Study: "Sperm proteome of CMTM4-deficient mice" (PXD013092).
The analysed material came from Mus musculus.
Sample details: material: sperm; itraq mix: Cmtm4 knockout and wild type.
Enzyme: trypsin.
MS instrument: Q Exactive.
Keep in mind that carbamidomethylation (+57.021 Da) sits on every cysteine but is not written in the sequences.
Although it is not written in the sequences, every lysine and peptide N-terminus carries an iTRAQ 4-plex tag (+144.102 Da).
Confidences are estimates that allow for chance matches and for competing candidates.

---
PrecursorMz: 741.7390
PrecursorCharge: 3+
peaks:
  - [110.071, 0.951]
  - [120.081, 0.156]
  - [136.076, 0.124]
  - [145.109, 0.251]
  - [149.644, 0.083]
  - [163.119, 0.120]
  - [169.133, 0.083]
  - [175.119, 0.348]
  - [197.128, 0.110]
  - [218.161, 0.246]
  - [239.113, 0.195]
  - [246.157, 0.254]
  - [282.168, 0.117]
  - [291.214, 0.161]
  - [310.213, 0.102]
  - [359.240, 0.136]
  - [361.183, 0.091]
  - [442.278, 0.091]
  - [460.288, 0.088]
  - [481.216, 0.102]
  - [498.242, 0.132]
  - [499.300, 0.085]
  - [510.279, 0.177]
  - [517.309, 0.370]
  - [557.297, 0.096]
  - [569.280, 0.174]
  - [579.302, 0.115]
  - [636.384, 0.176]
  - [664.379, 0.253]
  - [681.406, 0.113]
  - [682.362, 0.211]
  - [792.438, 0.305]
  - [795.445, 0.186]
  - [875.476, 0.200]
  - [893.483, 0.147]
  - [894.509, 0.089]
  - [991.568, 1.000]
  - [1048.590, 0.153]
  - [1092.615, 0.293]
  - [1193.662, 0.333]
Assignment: TITGFQTHTTPVLLAHGER, 0.99
Molecular formula: C96[13C]3H159N28[15N]O29 | Precursor error: +1.0 ppm | Bond coverage: 17 of 18 | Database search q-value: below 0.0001 | Protein match: 26S proteasome non-ATPase regulatory subunit 2 (Psmd2, Q8VDM4)
What each peak is:
m/z 110.07: immonium H
m/z 120.08: immonium F
m/z 145.11: cleaved tag
m/z 169.13: int(PV-CO)
m/z 175.12: y1
m/z 197.13: int(PV)
m/z 218.16: a1
m/z 239.11: int(TH)
m/z 246.16: b1
m/z 310.21: int(PVL)
m/z 359.24: b2
m/z 361.18: y3
m/z 442.28: b3-H2O
m/z 460.29: b3
m/z 481.22: y4-NH3
m/z 498.24: y4
m/z 499.30: b4-H2O
m/z 517.31: b4
m/z 557.30: b9-H2O^2+
m/z 569.28: y5
m/z 636.38: a5
m/z 664.38: b5
m/z 682.36: y6
m/z 792.44: b6
m/z 795.45: y7
m/z 875.48: b7-H2O
m/z 893.48: b7
m/z 894.51: y8
m/z 991.57: y9
m/z 1092.62: y10
m/z 1193.66: y11